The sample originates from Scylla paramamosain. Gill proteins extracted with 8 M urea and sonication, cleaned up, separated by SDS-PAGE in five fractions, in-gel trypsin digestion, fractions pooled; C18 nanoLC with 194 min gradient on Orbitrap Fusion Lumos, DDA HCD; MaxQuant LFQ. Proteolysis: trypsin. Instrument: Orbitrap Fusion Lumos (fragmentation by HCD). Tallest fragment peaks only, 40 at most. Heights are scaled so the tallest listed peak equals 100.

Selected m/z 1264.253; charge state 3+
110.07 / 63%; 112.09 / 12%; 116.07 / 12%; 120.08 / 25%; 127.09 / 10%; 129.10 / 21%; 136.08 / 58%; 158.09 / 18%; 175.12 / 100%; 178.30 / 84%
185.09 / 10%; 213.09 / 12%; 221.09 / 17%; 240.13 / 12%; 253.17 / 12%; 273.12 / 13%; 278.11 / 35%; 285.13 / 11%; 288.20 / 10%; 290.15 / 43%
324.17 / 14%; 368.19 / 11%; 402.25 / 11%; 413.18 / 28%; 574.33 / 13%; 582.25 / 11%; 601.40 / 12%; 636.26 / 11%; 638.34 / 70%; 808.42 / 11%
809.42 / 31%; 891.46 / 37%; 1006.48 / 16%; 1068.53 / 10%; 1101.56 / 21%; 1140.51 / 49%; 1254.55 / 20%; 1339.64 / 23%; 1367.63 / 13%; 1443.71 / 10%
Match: YGGYFPSRPDNIHFEDVDGVADIRDM[Oxidation]LLYEDR
Est. probability: 0.90
Modified residues: oxidation on M26
Molecular formula: C168H244N44O55S
Calculated mass: 3789.7369 Da
Share of listed intensity explained: 60%
Protein match: Tyrosinase copper-binding domain-containing protein (O3P69_015327, A0AAW0T520)
Location: 281-312
Residues the ladder does not order: Y1-G2, Y4-D10, H13-M26, Y29-E30
Ions assigned:
175.12,y(1)
110.07,immonium H
136.08,immonium Y
1140.51,b(10)
290.15,y(2)
891.46,y(7)-CH4SO
278.11,b(3)
120.08,immonium F
1339.64,a(12)
1254.55,b(11)
158.09,y(1)-NH3
221.09,b(2)
1006.48,y(8)-CH4SO
273.12,y(2)-NH3
1367.63,b(12)
213.09,internal-PD
112.09,immonium R-NH3
582.25,y(4)
285.13,internal-HF
808.42,y(6)
185.09,internal-PS